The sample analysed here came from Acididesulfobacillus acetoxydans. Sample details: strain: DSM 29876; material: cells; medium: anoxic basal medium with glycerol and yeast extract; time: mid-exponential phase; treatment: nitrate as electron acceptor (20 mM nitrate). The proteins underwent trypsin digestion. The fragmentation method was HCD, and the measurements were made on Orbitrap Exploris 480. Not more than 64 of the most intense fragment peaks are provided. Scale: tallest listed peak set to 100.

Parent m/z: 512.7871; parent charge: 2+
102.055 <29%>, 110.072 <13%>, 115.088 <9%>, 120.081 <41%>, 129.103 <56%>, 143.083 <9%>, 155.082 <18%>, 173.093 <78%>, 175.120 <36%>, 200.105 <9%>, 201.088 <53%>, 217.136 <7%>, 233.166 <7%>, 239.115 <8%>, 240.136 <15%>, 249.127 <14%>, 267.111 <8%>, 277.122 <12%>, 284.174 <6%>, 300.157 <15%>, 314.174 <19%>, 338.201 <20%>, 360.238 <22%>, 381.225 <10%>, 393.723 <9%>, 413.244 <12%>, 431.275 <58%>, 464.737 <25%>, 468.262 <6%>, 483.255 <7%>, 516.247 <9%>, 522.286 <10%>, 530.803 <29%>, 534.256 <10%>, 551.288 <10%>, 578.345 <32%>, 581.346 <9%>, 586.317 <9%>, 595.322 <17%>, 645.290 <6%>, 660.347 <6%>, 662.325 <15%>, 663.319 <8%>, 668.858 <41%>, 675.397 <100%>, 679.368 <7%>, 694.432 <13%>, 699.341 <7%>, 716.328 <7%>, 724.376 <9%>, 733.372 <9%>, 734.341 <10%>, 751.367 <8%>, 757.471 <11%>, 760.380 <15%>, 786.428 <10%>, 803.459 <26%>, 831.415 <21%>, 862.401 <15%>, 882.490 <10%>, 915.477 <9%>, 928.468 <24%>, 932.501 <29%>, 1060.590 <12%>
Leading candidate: AAGMLISPHK
Match probability: 90%
Modified residues: none; Mass error: +6.0 ppm; Share of listed intensity explained: 14%; Bonds covered: 7 of 9; Protein's organism: Acididesulfobacillus acetoxydans; Neutral mass: 1023.560 Da; Order not fixed by the main ion series: H9-K10
Ions assigned:
110.072	imm H
115.088	a2
129.103	y1-H2O
143.083	b2
200.105	b3
284.174	y2
381.225	y3
413.244	y7(2+)
468.262	y4
581.346	y5
694.432	y6
882.490	y8
Apparently also in the isolation window: AEFEKEQPFAGKR, 3+, precursor 512.93. Ions: y1 175.120, b2 201.088, y3 360.238, y4 431.275, y5 578.345, y6 675.397, b6 734.341, y7 803.459, b7 862.401, y8 932.501